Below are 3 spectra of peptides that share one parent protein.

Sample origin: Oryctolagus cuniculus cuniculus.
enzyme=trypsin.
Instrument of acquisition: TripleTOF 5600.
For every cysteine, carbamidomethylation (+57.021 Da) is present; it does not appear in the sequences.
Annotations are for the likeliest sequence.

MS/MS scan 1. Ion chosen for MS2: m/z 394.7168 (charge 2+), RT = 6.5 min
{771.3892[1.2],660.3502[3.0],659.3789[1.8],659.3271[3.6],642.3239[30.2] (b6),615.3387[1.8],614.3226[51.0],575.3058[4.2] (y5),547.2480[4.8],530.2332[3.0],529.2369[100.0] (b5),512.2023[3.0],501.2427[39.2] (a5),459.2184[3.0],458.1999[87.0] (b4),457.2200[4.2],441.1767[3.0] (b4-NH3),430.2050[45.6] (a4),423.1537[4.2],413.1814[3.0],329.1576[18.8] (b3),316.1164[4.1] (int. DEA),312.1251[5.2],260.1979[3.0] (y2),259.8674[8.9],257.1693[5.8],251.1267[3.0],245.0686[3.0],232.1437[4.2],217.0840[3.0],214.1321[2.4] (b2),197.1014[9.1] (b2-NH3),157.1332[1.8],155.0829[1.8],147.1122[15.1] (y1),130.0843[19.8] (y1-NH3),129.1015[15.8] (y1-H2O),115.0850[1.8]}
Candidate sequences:
* GRDEAIK (very high)

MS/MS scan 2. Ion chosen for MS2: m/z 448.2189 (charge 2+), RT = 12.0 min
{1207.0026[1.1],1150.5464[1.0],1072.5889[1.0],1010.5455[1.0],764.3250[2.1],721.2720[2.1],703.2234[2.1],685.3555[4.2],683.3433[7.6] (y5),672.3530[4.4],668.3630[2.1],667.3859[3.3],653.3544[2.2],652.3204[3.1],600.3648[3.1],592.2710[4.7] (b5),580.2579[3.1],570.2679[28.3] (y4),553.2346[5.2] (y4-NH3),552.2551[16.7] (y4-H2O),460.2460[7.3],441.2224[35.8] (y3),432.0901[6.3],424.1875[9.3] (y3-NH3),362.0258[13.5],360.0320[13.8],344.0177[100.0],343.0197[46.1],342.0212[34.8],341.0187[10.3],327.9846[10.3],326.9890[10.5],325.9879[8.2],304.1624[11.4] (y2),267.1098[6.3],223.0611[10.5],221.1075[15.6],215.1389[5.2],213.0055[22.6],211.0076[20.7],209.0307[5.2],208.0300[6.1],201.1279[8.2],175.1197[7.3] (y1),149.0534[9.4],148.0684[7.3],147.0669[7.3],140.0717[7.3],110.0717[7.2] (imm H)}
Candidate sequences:
* [-17.0265]-QTLEHER (very high)

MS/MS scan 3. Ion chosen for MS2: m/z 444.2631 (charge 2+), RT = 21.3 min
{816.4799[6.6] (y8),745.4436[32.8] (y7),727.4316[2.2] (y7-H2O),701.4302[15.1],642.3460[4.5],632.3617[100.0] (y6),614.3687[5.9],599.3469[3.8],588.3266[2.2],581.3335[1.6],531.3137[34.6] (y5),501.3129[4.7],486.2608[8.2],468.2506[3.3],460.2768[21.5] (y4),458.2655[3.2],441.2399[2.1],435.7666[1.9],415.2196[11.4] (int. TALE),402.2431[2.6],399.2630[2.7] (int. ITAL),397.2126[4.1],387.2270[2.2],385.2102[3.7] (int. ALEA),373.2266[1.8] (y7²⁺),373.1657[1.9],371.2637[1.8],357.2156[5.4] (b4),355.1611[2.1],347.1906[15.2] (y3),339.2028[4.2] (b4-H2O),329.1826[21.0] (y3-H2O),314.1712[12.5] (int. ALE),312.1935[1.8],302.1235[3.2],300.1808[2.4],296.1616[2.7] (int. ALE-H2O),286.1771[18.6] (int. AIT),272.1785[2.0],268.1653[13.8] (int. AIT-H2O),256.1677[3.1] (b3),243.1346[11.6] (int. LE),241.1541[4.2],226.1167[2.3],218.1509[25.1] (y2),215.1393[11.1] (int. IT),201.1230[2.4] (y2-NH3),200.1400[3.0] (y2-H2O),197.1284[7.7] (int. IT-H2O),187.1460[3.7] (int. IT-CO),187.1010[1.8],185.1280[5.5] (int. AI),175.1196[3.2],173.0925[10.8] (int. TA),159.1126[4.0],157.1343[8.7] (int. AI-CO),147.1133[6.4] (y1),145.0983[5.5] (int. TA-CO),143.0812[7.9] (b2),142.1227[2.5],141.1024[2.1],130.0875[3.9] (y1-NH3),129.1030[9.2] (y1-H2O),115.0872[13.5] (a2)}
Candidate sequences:
* AAITALEAK (very high)

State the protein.
Myosin-9 (MYH9, G1SL68).